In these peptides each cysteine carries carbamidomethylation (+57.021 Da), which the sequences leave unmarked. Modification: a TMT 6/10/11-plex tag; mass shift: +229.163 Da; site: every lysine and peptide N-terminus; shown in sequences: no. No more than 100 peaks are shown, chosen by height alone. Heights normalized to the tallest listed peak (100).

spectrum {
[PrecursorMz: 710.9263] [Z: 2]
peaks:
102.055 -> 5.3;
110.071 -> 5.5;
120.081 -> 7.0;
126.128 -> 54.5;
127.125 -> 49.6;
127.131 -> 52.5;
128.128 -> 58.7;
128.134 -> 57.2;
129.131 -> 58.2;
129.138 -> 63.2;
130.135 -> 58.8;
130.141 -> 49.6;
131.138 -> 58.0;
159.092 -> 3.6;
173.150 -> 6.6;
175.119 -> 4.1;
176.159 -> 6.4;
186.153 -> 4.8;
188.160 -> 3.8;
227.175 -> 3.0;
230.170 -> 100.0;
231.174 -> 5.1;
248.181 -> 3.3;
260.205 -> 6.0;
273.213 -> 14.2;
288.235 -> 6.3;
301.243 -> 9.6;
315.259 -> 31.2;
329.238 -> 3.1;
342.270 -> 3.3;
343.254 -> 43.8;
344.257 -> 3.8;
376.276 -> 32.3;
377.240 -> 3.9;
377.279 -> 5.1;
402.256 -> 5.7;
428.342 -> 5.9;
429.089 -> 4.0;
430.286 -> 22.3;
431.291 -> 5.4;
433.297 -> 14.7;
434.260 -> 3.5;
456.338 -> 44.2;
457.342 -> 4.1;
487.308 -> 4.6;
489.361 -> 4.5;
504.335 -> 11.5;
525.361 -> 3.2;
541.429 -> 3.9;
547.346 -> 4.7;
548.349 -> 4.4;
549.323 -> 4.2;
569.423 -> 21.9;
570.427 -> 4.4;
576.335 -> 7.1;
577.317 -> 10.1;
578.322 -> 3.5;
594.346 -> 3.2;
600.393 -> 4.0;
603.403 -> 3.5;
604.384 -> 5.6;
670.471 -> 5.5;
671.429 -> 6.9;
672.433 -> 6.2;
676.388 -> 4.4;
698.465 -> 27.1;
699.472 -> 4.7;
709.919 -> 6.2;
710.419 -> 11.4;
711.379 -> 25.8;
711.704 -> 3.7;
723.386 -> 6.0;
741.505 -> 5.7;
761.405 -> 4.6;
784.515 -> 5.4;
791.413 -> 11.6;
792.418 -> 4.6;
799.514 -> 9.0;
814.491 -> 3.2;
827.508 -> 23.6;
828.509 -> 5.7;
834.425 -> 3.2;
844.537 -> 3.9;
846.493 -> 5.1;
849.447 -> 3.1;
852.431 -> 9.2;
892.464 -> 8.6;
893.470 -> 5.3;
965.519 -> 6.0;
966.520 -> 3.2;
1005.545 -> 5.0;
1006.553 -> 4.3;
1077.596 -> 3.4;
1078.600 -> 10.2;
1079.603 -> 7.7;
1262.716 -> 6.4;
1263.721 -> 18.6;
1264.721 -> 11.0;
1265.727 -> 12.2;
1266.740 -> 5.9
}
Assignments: 230.170: whole tag, 129.138: reporter ion, 130.135: reporter ion, 128.128: reporter ion, 129.131: reporter ion, 131.138: reporter ion, 128.134: reporter ion, 126.128: reporter ion, 127.131: reporter ion, 127.125: reporter ion, 130.141: reporter ion, 456.338: b2, 343.254: b1, 376.276: y1, 315.259: a1, 698.465: b4, 827.508: b5, 569.423: b3, 1078.600: y6, 577.317: y2-NH3, 852.431: y4, 799.514: a5, 1079.603: y6 13C, 576.335: y2-H2O, 723.386: y3, 965.519: y5, 428.342: a2, 828.509: b5 13C, 670.471: a4, 102.055: imm E, 377.279: y1 13C, 231.174: whole tag 13C, 699.472: b4 13C, 570.427: b3 13C, 457.342: b2 13C, 541.429: a3, 344.257: b1 13C, 159.092: imm W, 578.322: y2-NH3 13C, 966.520: y5 13C, 594.346: y2, 834.425: y4-H2O
Putative peptide: ILIEEW[Dioxidation]K (high, 90%)
Calculated mass: 1419.8379 Da; Precursor error: +0.1 ppm; Backbone bonds with an ion: 6 of 6; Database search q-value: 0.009; Protein: Glucosidase 2 subunit beta (Prkcsh, F7EM53); Position in protein: 142-148; Observed mass: 1419.838 Da; Stretches of unproven order: none

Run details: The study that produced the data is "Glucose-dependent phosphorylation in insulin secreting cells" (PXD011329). The material is from Rattus norvegicus. Sample conditions: strain: INS-1E; material: cell lysate; medium: Krebs-Ringer bicarbonate HEPES buffer; multiplexed conditions: high glucose 16.7 mM and low glucose 2.5 mM at 5, 30 and 60 min. The digestion used trypsin. Instrument for these spectra: LTQ Orbitrap Elite.